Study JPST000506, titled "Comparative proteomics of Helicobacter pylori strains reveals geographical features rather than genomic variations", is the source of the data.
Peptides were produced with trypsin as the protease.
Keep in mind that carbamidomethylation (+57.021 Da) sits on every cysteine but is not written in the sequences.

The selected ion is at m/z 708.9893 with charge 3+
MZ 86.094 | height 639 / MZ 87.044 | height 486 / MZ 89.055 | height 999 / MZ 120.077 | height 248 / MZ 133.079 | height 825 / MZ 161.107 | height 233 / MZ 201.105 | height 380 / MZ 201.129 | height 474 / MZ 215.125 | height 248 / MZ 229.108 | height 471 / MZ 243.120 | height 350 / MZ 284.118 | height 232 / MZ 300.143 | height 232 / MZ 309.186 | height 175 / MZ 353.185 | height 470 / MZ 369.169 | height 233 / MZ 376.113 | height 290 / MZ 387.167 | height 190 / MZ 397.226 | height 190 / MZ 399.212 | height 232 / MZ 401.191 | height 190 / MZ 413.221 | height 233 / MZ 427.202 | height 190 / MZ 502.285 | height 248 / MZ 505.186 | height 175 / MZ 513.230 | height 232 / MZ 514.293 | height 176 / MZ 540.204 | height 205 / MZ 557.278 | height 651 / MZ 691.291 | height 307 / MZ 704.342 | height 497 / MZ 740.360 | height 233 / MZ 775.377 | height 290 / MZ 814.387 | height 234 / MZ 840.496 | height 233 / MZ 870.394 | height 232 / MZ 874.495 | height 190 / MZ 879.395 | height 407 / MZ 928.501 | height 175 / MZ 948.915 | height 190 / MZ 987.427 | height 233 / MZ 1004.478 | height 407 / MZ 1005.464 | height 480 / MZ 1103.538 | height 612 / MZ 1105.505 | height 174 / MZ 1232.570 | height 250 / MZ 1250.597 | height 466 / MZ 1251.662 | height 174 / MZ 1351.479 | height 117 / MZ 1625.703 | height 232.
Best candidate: DLASLCDVFVNDAFGTSHR via the M+1 peak
Certainty: tentative
Not ruled out: DLASLCDVFVN[Deamidated]DAFGTSHR [speculative]
The 1 Da shift has two readings: isotope or deamidation.
Observed mass: 2123.946 Da (M+1 peak)
Fragment ions (first sequence): 557.278 is y5, 86.094 is immonium L/I, 1103.538 is y10, 704.342 is y6, 1250.597 is y11, 775.377 is y7, 1232.570 is y11-H2O, 987.427 is y9-NH3, 399.212 is y3